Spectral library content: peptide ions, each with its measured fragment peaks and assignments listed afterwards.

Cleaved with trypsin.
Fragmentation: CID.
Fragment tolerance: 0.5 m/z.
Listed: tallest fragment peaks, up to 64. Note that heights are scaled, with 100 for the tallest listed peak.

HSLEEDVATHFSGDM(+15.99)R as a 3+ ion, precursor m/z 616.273
225.0	7	b2
258.0	26	?
322.0	41	y2
323.0	10	?
433.2	15	y7++
517.1	5	?
536.8	5	?
542.2	6	?
543.0	6	?
551.4	15	b10-H2O++
560.3	26	b10++
563.0	15	y5-H2O
568.8	38	y10++
569.5	20	?
570.7	5	?
575.7	6	?
576.8	6	?
577.7	8	?
581.0	18	y5
581.9	9	y5 iso1
583.0	6	?
586.1	7	?
589.1	43	?
590.7	13	?
593.6	5	?
595.0	73	?
595.6	22	?
596.3	11	?
597.9	14	?
598.9	13	?
599.9	12	?
604.3	26	?
605.1	9	?
605.9	5	?
606.9	8	?
607.9	18	?
610.3	70	precursor-H2O+++
611.3	5	?
633.8	11	b11++
664.2	7	?
673.1	6	?
677.2	5	b12++
711.1	20	b6
712.1	5	b6 iso1
728.0	12	y6
729.0	8	?
730.1	5	?
736.9	6	?
754.5	35	?
755.5	27	?
763.0	49	?
763.8	100	b14++
765.2	9	?
766.0	5	?
779.9	8	?
806.1	6	?
809.7	6	?
811.8	21	y14++
812.5	17	?
813.3	6	?
852.7	7	?
855.3	20	y15++
856.2	20	?
983.2	5	?
ID confidence: 99%

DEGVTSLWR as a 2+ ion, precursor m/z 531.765
221.0	43	?
229.1	17	?
245.0	24	b2
302.0	13	b3
361.0	21	y2
369.0	37	?
373.0	33	?
374.0	18	?
397.0	11	?
399.4	11	?
401.1	50	b4
402.1	11	b4 iso1
416.1	12	?
417.2	19	?
446.1	10	?
458.1	11	?
474.1	25	y3
474.9	16	?
482.1	17	?
484.1	15	?
496.9	12	?
499.3	18	?
502.0	12	b5
504.8	10	?
509.3	15	?
510.1	12	?
511.6	59	?
512.3	39	?
513.4	26	?
514.3	33	?
515.1	36	?
516.1	11	?
517.1	20	?
518.8	63	?
519.8	30	?
521.0	32	?
522.3	100	precursor-H2O++
523.2	68	?
524.1	21	?
524.8	80	?
525.8	12	?
547.0	12	?
561.1	25	y4
564.1	10	?
621.1	20	?
622.1	18	?
634.3	12	?
645.5	15	?
652.8	10	?
662.1	97	y5
663.2	53	y5 iso1
664.2	28	?
665.1	26	?
669.2	11	?
679.2	11	?
719.2	21	?
720.2	40	?
818.2	30	y7
819.2	17	y7 iso1
820.3	12	?
832.3	11	?
833.2	40	?
834.1	11	?
849.1	15	?
ID confidence: 95%

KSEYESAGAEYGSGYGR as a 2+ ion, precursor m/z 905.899
508.9	8	y10++
596.0	14	y6
596.9	7	?
637.0	11	b5
662.8	25	?
663.8	13	?
678.8	10	?
679.8	12	?
759.0	29	y7
760.2	13	?
764.0	17	?
771.8	7	?
777.3	10	?
795.1	8	b7
798.9	15	?
809.3	8	?
825.9	15	?
827.0	11	?
839.1	10	?
841.2	15	?
842.4	9	?
843.5	11	?
844.7	11	?
847.5	12	?
848.9	12	?
852.2	18	b8
853.1	8	b8 iso1
856.8	10	?
857.5	13	?
858.2	9	?
860.8	7	?
862.1	8	?
864.4	27	?
865.2	97	?
866.0	56	?
869.0	15	?
870.0	15	?
870.9	12	?
871.8	10	?
872.8	9	?
874.3	20	?
879.3	14	?
882.0	10	?
885.0	15	?
886.0	13	?
887.0	28	?
888.0	98	y8
888.9	100	?
889.8	39	?
890.8	11	?
896.7	13	precursor-H2O++
959.0	11	?
960.4	8	?
1016.1	28	y10
1017.1	18	y10 iso1
1087.2	23	y11
1088.2	13	y11 iso1
1091.2	7	?
1174.1	27	y12
1175.2	27	?
1176.3	9	?
1303.2	10	y13
1304.2	10	y13 iso1
1467.3	9	?
ID confidence: 99%